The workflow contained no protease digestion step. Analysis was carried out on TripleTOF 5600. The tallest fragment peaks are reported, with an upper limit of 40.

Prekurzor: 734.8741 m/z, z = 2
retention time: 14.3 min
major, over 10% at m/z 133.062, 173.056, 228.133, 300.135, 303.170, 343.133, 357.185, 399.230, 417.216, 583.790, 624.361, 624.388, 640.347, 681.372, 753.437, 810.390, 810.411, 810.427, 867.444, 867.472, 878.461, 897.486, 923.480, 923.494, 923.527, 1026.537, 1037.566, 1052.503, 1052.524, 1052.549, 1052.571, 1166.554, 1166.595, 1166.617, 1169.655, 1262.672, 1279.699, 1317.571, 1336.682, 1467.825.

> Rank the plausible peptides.
GNQPKGVEIENLGN (very high)

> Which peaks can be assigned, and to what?
133.062 = y1; 173.056 = y2-NH3; 228.133 = internal NL; 300.135 = b3; 303.170 = y3; 357.185 = internal IEN; 399.230 = internal GVEI; 417.216 = y4; 583.790 = b11²⁺; 624.388 = internal PKGVEI; 640.347 = b12²⁺; 681.372 = b7; 810.411 = b8; 923.494 = b9; 1052.549 = b10; 1166.595 = b11; 1169.655 = y11; 1262.672 = b12-NH3; 1279.699 = b12; 1336.682 = b13